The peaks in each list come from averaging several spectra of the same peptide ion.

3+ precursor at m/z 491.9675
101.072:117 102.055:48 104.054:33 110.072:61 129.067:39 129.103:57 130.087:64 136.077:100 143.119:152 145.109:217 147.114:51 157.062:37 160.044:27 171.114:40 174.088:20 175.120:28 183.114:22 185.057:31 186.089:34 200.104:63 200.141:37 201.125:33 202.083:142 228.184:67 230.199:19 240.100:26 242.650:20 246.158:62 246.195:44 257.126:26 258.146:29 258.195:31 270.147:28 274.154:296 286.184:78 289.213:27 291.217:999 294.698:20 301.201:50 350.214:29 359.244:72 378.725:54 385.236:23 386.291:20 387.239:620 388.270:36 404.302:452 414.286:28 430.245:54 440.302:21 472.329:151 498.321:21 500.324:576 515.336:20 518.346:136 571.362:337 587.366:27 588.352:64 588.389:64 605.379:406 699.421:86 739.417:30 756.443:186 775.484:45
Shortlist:
- (+144.10)-ELIAQGISNLK(+144.10) (very high)
Calculated monoisotopic mass: 1472.8806 Da
Share of listed intensity explained: 81%
Peak labels:
m/z 291.217: y1
m/z 404.302: y2
m/z 518.346: y3
m/z 605.379: y4
m/z 775.484: y6
m/z 274.154: b1
m/z 387.239: b2
m/z 500.324: b3
m/z 571.362: b4
m/z 699.421: b5
m/z 756.443: b6
m/z 386.291: y2-H2O
m/z 587.366: y4-H2O
m/z 588.352: y4-NH3
m/z 739.417: b6-NH3
m/z 246.158: a1
m/z 359.244: a2
m/z 472.329: a3
m/z 143.119: internal-GI-CO
m/z 171.114: internal-GI
m/z 174.088: internal-SN-CO
m/z 183.114: internal-IS-H2O
m/z 186.089: internal-QG
m/z 200.104: internal-AQ
m/z 201.125: internal-IS
m/z 202.083: internal-SN
m/z 257.126: internal-AQG
m/z 258.146: internal-GIS
m/z 101.072: Q immonium
m/z 102.055: E immonium
m/z 145.109: tag ion

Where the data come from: The sample is from Plasmodium falciparum. Tandem mass spectra were obtained by HCD.